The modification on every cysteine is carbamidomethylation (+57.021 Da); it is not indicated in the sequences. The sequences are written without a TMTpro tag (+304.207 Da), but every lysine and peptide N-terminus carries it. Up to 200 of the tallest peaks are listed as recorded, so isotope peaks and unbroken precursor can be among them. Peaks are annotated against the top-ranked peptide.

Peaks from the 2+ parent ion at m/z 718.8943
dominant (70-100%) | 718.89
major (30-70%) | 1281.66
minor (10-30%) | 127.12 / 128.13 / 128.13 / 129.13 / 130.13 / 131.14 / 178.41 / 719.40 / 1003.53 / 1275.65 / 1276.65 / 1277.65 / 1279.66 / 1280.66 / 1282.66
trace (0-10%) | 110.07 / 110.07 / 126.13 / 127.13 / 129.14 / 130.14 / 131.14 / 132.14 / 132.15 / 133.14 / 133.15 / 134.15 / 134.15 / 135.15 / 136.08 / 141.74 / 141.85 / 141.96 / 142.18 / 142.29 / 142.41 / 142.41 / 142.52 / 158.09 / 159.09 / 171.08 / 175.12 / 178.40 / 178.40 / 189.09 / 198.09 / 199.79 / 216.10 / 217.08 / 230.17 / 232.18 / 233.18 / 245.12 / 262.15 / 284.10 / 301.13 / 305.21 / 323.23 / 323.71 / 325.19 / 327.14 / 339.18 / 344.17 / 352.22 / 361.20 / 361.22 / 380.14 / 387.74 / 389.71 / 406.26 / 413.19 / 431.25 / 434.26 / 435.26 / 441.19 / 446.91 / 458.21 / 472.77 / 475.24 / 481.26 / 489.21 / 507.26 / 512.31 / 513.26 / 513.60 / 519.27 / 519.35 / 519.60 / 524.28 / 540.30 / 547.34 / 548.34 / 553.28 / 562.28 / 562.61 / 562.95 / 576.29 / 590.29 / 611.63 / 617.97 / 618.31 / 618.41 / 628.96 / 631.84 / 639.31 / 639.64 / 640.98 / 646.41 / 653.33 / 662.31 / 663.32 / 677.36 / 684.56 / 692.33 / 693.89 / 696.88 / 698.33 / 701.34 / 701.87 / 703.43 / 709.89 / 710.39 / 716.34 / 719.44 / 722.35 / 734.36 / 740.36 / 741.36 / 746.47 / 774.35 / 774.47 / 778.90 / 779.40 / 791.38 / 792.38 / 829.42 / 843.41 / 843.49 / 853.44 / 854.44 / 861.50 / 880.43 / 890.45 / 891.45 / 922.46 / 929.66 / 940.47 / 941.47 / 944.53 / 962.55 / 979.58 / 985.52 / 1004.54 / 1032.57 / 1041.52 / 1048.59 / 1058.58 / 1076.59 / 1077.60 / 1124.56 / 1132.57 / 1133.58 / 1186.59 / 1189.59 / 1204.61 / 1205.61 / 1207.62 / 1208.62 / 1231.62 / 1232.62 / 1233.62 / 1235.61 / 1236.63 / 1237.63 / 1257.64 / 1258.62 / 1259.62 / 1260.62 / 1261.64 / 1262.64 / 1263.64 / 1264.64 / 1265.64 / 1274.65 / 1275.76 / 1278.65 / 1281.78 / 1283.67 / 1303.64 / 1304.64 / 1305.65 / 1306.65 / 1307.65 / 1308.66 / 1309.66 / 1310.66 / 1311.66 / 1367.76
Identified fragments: y1 +R = 175.12 | y2 +W = 361.20 | y3 +N = 475.24 | y4 +T = 576.29 | y5 +S = 663.32 | y6 +A = 734.36 | y7 +G = 791.38 | y8 +V = 890.45 | y9 +I = 1003.53 | b1 +E = 434.26 | b2 +I = 547.34 | b3 +V = 646.41 | b4 +G = 703.43 | b5 +A = 774.47 | b6 +S = 861.50 | b7 +T = 962.55 | b8 +N = 1076.59 | y1-NH3 = 158.09 | y2-NH3 = 344.17 | y3-NH3 = 458.21 | y7-NH3 = 774.35 | y9-H2O = 985.52 | b6-H2O = 843.49 | b7-H2O = 944.53 | b8-H2O = 1058.58 | a1 = 406.26 | a2 = 519.35 | a3 = 618.41 | a5 = 746.47 | parent-H2O(2+) = 709.89 | parent(2+) = 718.89 | internal GAS-H2O = 198.09 | internal GAS = 216.10 | internal STNW = 489.21 | Imm-W = 159.09 | cleaved tag = 305.21 | reporter ion = 126.13 | reporter ion = 127.12 | reporter ion = 127.13 | reporter ion = 128.13 | reporter ion = 128.13 | reporter ion = 129.13 | reporter ion = 129.14 | reporter ion = 130.13 | reporter ion = 130.14 | reporter ion = 131.14 | reporter ion = 131.14 | reporter ion = 132.14 | reporter ion = 132.15 | reporter ion = 133.14 | reporter ion = 133.15 | reporter ion = 134.15 | reporter ion = 134.15 | reporter ion = 135.15 | b1+i = 435.26 | b2+i = 548.34 | parent-H2O(2+)+i = 710.39 | parent(2+)+i = 719.40 | y7+i = 792.38 | y8+i = 891.45 | y9+i = 1004.54 | b8+i = 1077.60
First choice: EIVGASTNWR (confidence 99%)
Mods: only the fixed ones | Share of listed intensity explained: 54% | Cleavages seen: 9 of 9 | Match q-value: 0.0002 | Taxon: Homo sapiens | Precursor neutral mass: 1435.774 Da

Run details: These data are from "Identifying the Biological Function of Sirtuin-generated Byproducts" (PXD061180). The sample under study is from Homo sapiens. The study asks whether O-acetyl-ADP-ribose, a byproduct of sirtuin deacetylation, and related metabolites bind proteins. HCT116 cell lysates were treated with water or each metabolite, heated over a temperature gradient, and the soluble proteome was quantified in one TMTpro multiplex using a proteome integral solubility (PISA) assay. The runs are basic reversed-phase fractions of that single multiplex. Recorded for this sample: strain: HCT116; material: cell lysate; extract: soluble fraction after 48-58 °C heat gradient; multiplexed treatments: water control, O-acetyl-ADP-ribose, ADP-ribose, nicotinamide, NAD, AMP (1 mM each). Digestion was done with trypsin. The fragmentation method was HCD, and the measurements were made on Orbitrap Fusion Lumos.